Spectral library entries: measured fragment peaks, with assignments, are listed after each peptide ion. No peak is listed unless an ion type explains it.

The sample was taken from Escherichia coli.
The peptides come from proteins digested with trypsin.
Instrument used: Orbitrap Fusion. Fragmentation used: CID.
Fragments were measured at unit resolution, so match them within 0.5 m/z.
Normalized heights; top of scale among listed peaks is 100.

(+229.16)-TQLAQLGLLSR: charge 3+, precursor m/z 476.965
262.06 18 y2
329.75 13 y6++
375.17 14 y3
386.20 26 b5++
393.58 5 y7++
442.80 100 b6++
459.16 20 b2
460.15 6 b2 iso1
488.27 11 y4
527.90 35 b8++
545.35 62 y5
546.41 11 y5 iso1
572.27 12 b3
584.44 40 b9++
627.79 12 b10++
643.35 7 b4
658.42 30 y6
659.41 4 y6 iso1
771.32 24 b5
772.49 6 b5 iso1
786.40 15 y7
787.43 7 y7 iso1
839.40 5 y8-H2O
Conf.: 0.99

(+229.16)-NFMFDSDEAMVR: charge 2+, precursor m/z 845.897
344.19 15 b1
476.28 15 y4
491.20 13 b2
605.20 43 y5 or b3-NH3
622.24 15 b3
807.33 54 y7
837.68 100 parent-NH3++
884.40 48 b5
1086.42 43 b7
1516.55 11 b11
1517.64 11 b11 iso1
Conf.: 0.99

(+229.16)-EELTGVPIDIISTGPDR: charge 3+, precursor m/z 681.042
387.19 27 y3
444.20 60 y4
545.17 27 y5
592.25 56 y11++ or b9++
632.19 45 y6
633.25 20 y6 iso1
648.87 58 b10++
670.82 7 y13++
705.68 100 b11++
740.02 70 b12-H2O++
745.36 26 y7
746.38 15 y7 iso1
749.42 31 b12++
759.32 28 b5
760.34 14 b5 iso1
777.56 31 y15++
858.38 97 y8 or b6
1183.54 20 y11 or b9
Conf.: 0.99

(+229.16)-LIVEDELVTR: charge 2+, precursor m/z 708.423
315.29 10 a1
343.31 32 b1
456.30 28 b2
488.41 29 y4
555.31 15 b3
599.26 8 y5-H2O
617.31 81 y5
656.55 7 a4
684.48 22 b4
699.43 38 parent-H2O++
732.36 17 y6
799.44 100 b5
861.35 17 y7
900.48 6 a6
928.52 50 b6
929.61 6 b6 iso1
960.48 54 y8
961.56 14 y8 iso1
1041.59 28 b7
1073.50 62 y9
1074.53 12 y9 iso1
1140.59 20 b8
1241.63 6 b9
Conf.: 0.99

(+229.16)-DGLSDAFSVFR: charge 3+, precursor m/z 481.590
322.15 26 y2
328.25 35 y5++
394.78 96 b6++
421.25 42 y3
422.27 9 y3 iso1
459.36 32 b7-H2O++
464.79 5 y8++
468.31 100 b7++
475.52 10 parent-H2O+++
502.68 12 b8-H2O++
508.28 92 y4
509.36 18 y4 iso1
511.81 42 b8++
515.27 16 b3
516.32 5 b3 iso1
552.39 41 b9-H2O++
602.25 6 b4
634.66 8 b10++
655.38 74 y5
656.35 20 y5 iso1
717.32 48 b5
718.36 8 b5 iso1
726.36 5 y6
788.32 57 b6
789.24 14 b6 iso1
Conf.: 0.99

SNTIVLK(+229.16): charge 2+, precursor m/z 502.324
202.00 4 b2
285.13 5 b3-H2O
303.13 11 b3
376.26 61 y1
377.24 3 y1 iso1
388.23 4 a4
392.80 5 y5-H2O++
398.14 35 b4-H2O
401.74 6 y5++
416.18 38 b4
487.26 4 a5
489.39 89 y2
493.40 100 parent-H2O++
515.27 28 b5
516.12 2 b5 iso1
588.33 88 y3
589.28 15 y3 iso1
610.23 14 b6-H2O
628.29 35 b6
629.30 6 b6 iso1
701.47 14 y4
702.57 2 y4 iso1
802.55 5 y5
Conf.: 0.99